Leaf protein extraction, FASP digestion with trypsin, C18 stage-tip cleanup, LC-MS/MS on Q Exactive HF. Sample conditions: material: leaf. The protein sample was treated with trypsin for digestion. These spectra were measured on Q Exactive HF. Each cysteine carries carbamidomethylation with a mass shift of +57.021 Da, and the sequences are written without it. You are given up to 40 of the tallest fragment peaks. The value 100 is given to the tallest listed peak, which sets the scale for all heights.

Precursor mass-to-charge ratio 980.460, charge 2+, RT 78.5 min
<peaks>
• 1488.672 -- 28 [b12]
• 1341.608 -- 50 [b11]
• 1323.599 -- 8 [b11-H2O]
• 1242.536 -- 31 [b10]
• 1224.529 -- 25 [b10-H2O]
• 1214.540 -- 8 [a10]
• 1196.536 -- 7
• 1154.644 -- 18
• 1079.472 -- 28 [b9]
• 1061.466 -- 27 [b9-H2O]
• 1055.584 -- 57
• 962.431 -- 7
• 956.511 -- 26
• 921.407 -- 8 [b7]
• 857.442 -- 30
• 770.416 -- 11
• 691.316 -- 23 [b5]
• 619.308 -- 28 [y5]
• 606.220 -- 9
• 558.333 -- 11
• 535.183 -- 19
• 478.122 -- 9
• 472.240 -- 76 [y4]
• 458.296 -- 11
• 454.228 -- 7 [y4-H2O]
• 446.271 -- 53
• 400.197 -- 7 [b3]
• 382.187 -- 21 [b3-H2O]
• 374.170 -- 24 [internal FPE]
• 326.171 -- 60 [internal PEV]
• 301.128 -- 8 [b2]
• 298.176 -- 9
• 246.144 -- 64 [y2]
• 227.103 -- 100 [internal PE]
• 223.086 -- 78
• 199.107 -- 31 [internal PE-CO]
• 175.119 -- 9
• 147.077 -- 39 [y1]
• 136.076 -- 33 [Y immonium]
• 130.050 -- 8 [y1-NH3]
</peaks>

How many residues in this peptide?
A total of 16 residues.

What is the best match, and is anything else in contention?
HYVQYTEGTYVFPEVQ
Conf.: high

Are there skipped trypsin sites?
No, none.

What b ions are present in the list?
b2, b3, b5, b7, b9, b10, b11 and b12.

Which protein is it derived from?
Lipase (KK1_038867, A0A151RB70), residues 553 to 568.

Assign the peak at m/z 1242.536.
m/z 1242.536, ion b10, the first 10 residues (HYVQYTEGTY), charge 1+.